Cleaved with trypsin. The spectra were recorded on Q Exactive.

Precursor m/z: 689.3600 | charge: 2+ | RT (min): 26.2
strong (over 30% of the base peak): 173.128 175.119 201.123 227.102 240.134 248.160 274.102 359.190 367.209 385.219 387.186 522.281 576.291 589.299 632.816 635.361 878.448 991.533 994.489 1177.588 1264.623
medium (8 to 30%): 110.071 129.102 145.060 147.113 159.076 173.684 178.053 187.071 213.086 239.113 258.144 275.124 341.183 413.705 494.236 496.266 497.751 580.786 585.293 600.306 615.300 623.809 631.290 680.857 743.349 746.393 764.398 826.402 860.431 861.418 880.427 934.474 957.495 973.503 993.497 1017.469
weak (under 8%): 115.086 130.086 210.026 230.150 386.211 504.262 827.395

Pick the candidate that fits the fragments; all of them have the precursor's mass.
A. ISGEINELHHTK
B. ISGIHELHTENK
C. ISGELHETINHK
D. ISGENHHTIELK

A, ISGEINELHHTK. Matching b and y ions: 18 for A, 7 for B, 11 for C and 10 for D.

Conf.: 0.99
Identified fragments: 110.071 imm(H) | 129.102 y1-H2O | 130.086 y1-NH3 | 145.060 SG internal | 147.113 y1 | 159.076 GE-CO internal | 173.128 a2 | 187.071 GE internal | 201.123 b2 | 230.150 a3 | 239.113 HT internal | 240.134 b3-H2O | 248.160 y2 | 258.144 b3 | 274.102 SGE internal | 275.124 HH internal | 359.190 a4 | 367.209 y3-H2O | 385.219 y3 | 387.186 b4 | 494.236 NELH internal | 496.266 y8^2 | 504.262 y4-H2O | 522.281 y4 | 580.786 y10-NH3^2 | 589.299 y10^2 | 623.809 y11-H2O^2 | 632.816 y11^2 | 635.361 y5 | 743.349 b7 | 746.393 y6-H2O | 764.398 y6 | 860.431 y7-H2O | 861.418 y7-NH3 | 878.448 y7 | 991.533 y8 | 993.497 b9 | 1177.588 y10 | 1264.623 y11